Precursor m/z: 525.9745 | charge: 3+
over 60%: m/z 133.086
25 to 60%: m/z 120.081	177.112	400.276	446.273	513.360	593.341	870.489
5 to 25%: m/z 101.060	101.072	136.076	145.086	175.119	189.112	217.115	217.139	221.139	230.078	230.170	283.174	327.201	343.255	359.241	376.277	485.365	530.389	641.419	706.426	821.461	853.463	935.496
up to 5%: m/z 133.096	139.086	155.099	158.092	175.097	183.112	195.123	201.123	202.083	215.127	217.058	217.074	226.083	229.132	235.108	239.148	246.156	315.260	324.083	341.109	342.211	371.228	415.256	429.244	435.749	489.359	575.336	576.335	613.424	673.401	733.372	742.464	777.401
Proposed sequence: (+229.16)-LGLQNDLFSLAR
Assignment confidence: 99%
Mods: a TMT 6/10/11-plex tag on the N-terminus | Chemical formula: C68[13C]4H119N18[15N]O20 | Calculated mass: 1574.8983 Da | Bonds covered: 10 of 11 | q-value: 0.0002 | Species: Rattus norvegicus | Precursor neutral mass: 1574.902 Da
Ions assigned: 593.341: y5, 513.360: b3, 446.273: y4, 120.081: immonium F, 870.489: b6, 400.276: b2, 641.419: b4, 175.119: y1, 706.426: y6, 101.072: immonium Q, 343.255: b1, 230.078: internal-ND, 485.365: a3, 935.496: y8, 853.463: b6-NH3, 230.170: intact tag, 359.241: y3, 229.132: y2-NH3, 246.156: y2, 201.123: internal-SL, 158.092: y1-NH3, 613.424: a4, 235.108: internal-FS, 575.336: y5-H2O, 215.127: y4-NH3 2+, 342.211: y3-NH3, 183.112: internal-SL-H2O, 202.083: internal-ND-CO, 429.244: y4-NH3, 315.260: a1

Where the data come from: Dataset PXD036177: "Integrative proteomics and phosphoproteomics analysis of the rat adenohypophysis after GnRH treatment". In terms of species, the sample is from Rattus norvegicus. The enzyme used for digestion was trypsin. Spectra from Q Exactive HF, fragmentation method HCD.